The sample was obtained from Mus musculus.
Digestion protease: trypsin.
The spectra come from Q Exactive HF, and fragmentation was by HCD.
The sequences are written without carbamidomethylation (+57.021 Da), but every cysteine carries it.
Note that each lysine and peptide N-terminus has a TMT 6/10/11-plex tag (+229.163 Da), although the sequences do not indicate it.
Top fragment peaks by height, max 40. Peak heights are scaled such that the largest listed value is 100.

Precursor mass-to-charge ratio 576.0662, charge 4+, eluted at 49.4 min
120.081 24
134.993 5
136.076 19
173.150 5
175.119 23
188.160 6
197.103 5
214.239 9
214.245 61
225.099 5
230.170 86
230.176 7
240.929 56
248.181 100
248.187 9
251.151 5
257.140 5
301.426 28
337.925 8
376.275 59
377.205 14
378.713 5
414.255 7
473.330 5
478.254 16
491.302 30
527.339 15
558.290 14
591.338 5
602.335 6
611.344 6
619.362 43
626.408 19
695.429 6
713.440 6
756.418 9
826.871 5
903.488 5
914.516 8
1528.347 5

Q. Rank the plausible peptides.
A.
- M[+15.9949]TLVSNSHLGLFHQDK | 99%

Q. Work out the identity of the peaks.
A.
y1 +K: 376.275
y2 +D: 491.302
y3 +Q: 619.362
y4 +H: 756.418
y4^2: 378.713
y5 +F: 903.488
b1 +M[+15.9949]: 377.205
b2 +T: 478.254
b3 +L: 591.338
b8^2: 558.290
y3-NH3: 602.335
b2-CH4SO: 414.255
b3-CH4SO: 527.339
b4-CH4SO: 626.408
b5-CH4SO: 713.440
b7-CH4SO: 914.516
imm. F: 120.081
cleaved tag: 230.170

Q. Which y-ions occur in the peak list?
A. y1, y2, y3, y4 and y5.

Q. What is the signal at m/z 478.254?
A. The ion at m/z 478.254 is b2, corresponding to the first 2 residues (MT), charge 1+.

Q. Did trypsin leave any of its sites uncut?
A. No missed cleavages.

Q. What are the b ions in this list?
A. b1, b2, b3 and b8.